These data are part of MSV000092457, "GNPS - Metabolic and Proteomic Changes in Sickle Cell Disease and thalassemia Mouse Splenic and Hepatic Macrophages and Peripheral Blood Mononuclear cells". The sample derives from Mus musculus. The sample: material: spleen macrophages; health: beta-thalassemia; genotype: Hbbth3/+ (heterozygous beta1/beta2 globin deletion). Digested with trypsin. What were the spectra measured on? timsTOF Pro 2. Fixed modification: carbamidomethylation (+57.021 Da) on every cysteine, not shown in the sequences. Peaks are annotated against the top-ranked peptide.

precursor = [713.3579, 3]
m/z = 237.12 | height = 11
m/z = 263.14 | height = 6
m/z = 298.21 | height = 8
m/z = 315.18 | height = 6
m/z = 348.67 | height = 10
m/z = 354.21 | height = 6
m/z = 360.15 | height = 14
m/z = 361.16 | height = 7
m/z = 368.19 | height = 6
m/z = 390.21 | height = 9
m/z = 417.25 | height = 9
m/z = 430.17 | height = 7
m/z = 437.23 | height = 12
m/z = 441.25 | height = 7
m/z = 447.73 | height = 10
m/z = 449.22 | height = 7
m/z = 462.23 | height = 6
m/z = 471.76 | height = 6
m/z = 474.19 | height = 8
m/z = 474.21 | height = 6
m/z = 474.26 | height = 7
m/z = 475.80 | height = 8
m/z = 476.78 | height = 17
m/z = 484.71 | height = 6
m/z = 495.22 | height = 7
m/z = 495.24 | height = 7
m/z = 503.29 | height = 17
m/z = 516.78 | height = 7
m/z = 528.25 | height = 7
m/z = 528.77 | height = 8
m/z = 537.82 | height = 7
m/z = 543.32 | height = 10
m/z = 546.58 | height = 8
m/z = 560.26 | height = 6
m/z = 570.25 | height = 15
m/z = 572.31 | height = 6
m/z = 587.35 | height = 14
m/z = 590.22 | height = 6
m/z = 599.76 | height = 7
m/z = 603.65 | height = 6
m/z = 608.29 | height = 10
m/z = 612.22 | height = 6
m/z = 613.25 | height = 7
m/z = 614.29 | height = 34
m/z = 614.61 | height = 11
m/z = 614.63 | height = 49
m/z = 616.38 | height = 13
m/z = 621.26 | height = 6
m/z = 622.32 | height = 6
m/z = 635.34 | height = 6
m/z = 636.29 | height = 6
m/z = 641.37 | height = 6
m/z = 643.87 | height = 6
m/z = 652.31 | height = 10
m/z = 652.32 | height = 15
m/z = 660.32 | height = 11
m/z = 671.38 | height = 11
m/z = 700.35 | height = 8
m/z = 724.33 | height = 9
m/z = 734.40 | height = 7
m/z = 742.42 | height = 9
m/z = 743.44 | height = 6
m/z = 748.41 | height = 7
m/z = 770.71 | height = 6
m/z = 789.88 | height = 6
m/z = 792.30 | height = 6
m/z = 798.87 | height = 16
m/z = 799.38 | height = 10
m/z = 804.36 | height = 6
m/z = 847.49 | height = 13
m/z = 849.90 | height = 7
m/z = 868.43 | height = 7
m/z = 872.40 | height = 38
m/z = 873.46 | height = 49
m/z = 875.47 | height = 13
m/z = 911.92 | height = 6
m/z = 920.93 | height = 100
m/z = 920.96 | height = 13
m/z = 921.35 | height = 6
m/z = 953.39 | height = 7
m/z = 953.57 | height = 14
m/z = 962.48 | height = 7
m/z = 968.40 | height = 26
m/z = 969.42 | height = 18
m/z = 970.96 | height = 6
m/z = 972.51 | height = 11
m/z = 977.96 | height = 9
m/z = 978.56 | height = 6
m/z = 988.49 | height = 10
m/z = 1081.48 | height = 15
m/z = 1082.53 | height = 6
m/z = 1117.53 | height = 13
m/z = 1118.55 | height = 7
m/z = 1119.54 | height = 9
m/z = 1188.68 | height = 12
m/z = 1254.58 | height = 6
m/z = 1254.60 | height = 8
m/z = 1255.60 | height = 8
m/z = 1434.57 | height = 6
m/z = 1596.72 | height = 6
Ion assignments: y3+ = 390.21 | y4+ = 503.29 | y5+ = 616.38 | y7+ = 873.46 | y7++ = 437.23 | y8+ = 988.49 | y9+ = 1117.53 | y10+ = 1254.60 | y13+ = 1596.72 | y13++ = 798.87 | y14++ = 872.40 | y15++ = 920.93 | y15+++ = 614.29 | b3+ = 298.21 | y13-H2O++ = 789.88 | y15-H2O++ = 911.92 | internal PFDN = 474.19 | internal LHED = 495.22 | y15+++ isotope = 614.63 | y10+ isotope = 1255.60
What it could be:
- ALLPFDNLHEDPCLLTNR, almost certain, 99%
Monoisotopic mass: 2137.0626 Da
Precursor mass error: -5.0 ppm
Intensity explained: 38%
Protein: Eosinophil peroxidase (Epx, P49290)
Position in protein: 348-365
Precursor neutral mass: 2137.052 Da
Residues whose order the peaks leave open: A1-L3, D6-L8, P12-C13, T16-R18